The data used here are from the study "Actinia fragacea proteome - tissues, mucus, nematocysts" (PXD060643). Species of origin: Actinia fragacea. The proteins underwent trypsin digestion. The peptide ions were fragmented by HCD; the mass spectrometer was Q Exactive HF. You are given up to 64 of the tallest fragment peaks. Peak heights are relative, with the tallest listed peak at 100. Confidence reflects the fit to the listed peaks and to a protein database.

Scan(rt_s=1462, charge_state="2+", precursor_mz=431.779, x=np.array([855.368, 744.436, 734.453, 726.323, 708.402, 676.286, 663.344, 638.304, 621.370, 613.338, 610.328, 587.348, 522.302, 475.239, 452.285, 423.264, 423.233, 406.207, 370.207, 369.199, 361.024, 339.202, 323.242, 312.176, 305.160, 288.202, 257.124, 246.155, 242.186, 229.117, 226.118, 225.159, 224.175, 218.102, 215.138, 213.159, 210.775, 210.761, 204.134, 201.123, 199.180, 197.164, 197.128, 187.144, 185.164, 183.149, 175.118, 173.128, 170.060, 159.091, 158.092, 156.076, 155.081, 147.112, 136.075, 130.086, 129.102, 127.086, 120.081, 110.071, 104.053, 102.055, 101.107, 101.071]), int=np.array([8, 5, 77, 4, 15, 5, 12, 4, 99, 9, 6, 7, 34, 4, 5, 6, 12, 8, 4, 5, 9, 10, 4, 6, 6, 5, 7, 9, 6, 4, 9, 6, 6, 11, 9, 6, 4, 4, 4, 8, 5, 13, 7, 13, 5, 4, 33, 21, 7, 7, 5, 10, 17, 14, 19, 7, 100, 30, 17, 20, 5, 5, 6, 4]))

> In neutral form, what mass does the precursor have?
Neutral mass: 861.543 Da; formula: (m/z − 1.00728) × 2.

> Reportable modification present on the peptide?
No, none to report.

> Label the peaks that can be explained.
y1 (175.118) | y3 (423.233) | y4 (522.302) | y5 (621.370) | y6 (734.453) | b2 (242.186) | y1-NH3 (158.092) | y2-NH3 (305.160) | y3-NH3 (406.207) | b2-H2O (224.175) | b2-NH3 (225.159) | b3-H2O (323.242) | a1 (101.107) | prec-NH3++ (423.264) | F immonium (120.081)

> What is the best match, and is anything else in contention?
KLVVTFR, 99%

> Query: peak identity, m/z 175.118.
Peak at m/z 175.118, assigned y1: the last residue (R), charge 1+.

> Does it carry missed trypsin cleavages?
1 altogether: after K1.

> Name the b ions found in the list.
b2.

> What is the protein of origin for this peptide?
Collagen alpha-1(IV) chain-like (LOC116305971, A0A6P8IXE8, Actinia tenebrosa), residues 917 to 923.